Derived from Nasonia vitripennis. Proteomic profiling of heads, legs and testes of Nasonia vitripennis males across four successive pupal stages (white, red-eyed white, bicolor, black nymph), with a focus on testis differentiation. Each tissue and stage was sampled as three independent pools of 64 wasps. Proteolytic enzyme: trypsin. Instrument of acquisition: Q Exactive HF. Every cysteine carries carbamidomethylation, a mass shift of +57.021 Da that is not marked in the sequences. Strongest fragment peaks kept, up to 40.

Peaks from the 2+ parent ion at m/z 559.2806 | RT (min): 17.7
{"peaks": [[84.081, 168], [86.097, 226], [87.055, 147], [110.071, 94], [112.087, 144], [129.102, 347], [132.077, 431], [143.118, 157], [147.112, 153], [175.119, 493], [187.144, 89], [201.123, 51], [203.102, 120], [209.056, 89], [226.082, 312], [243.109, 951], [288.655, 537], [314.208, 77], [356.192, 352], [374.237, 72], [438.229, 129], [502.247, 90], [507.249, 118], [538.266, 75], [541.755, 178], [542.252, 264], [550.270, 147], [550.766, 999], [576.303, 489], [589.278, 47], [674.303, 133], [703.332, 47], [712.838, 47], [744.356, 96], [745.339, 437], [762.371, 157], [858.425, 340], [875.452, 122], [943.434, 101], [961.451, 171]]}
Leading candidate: NQLADMNRR (prob. 0.99)
Calculated mass: 1116.5458 Da
Error: +0.7 ppm
Explained intensity: 72%
Source protein: Paramyosin (100114679, A0A7M7H8N9)
Neutral mass: 1116.547 Da
Fragment assignments: 86.10 L/I immonium; 87.06 a1; 112.09 R-NH3 immonium; 175.12 y1; 226.08 b2-NH3; 243.11 b2; 288.66 y4 2+; 356.19 b3; 438.23 y7 2+; 542.25 b5; 550.27 p-H2O 2+; 550.77 p-NH3 2+; 576.30 y4; 674.30 y5-NH3; 744.36 y6-H2O; 745.34 y6-NH3; 762.37 y6; 858.43 y7-NH3; 875.45 y7; 943.43 b8